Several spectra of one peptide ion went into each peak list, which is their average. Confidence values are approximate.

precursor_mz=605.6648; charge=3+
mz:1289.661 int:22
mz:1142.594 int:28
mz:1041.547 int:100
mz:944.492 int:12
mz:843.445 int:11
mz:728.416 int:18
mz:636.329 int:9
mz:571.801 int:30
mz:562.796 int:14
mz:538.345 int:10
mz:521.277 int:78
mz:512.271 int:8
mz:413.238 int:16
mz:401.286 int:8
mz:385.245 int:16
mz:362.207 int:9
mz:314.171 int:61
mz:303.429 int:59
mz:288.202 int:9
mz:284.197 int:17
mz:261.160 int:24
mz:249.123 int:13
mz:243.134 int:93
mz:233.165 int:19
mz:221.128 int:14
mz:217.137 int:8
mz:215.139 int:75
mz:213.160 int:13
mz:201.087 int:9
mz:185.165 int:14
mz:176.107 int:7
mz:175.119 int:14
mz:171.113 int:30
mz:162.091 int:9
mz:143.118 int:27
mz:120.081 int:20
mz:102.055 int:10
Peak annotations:
175.119,y1 +R
288.202,y2 +L
401.286,y3 +L
538.345,y4 +H
728.416,y5 +W[Trp->Kynurenin]
843.445,y6 +D
944.492,y7 +T
1041.547,y8 +P
521.277,y8++
1142.594,y9 +T
571.801,y9++
1289.661,y10 +F
243.134,b2 +LE
314.171,b3 +A
413.238,b4 +V
261.160,y4-NH3++
512.271,y8-H2O++
562.796,y9-H2O++
636.329,y10-H2O++
215.139,a2
385.245,a4
143.118,AV-CO internal
171.113,AV internal
185.165,VI-CO internal
201.087,EA internal
213.160,VI internal
221.128,FT-CO internal
249.123,FT internal
284.197,AVI internal
362.207,IFT internal
102.055,imm. E
120.081,imm. F
Candidate peptides:
1) LEAVIFTPTDW[Trp->Kynurenin]HLLR - 0.99
Modified residues: oxidation to kynurenine on W11 | Theoretical neutral mass: 1813.9727 Da | Share of listed intensity explained: 89% | Bonds covered: 13 of 14 | Residues the ladder does not order: L1-E2

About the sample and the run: The sample under study is from Escherichia coli. These are HCD spectra.